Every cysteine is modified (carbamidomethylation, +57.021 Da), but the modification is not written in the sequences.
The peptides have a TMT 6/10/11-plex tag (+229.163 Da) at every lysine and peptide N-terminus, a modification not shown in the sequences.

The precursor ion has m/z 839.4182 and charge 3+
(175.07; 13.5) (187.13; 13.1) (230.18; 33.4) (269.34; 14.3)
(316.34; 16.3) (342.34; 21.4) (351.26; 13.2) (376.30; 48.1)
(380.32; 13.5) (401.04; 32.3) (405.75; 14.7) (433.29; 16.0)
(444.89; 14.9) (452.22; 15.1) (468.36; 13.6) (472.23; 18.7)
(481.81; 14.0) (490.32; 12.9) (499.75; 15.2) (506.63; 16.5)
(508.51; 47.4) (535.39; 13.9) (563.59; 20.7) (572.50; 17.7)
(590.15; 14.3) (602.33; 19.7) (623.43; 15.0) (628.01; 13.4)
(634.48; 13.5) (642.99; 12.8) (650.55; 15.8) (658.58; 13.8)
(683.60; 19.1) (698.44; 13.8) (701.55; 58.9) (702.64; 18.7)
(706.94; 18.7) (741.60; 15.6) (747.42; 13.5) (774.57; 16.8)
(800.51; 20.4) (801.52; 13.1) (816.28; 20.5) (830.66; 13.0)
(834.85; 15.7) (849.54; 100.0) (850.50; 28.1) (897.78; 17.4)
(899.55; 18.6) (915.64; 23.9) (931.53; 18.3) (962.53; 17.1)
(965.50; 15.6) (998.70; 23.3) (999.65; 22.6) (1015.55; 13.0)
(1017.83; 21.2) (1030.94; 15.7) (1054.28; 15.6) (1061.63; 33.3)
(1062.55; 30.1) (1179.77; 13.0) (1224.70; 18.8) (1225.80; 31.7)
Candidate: DAVSVVDTYLYPDPEDVFSR (secure)
PTMs: only the fixed ones
Theoretical neutral mass: 2515.2321 Da
Error: +0.3 ppm
Source protein: Deoxyribonuclease-1-like 2 (DNASE1L2, Q92874)
Taxon: Homo sapiens
Precursor neutral mass: 2515.233 Da
Peak assignments: {"508.51": "y4+", "623.43": "y5+", "849.54": "y7+", "1061.63": "y9+", "1224.70": "y10+", "701.55": "b5+", "800.51": "b6+", "401.04": "b6++", "915.64": "b7+", "1179.77": "b9+", "834.85": "b13++", "683.60": "b5-H2O+", "998.70": "b8-H2O+", "702.64": "b5+ iso1", "850.50": "y7+ iso1"}

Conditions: The sample derives from Homo sapiens. Proteins were subjected to digestion with trypsin. Mass spectrometer Orbitrap Fusion, fragmentation HCD. Expect fragment mass errors of up to 0.5 m/z.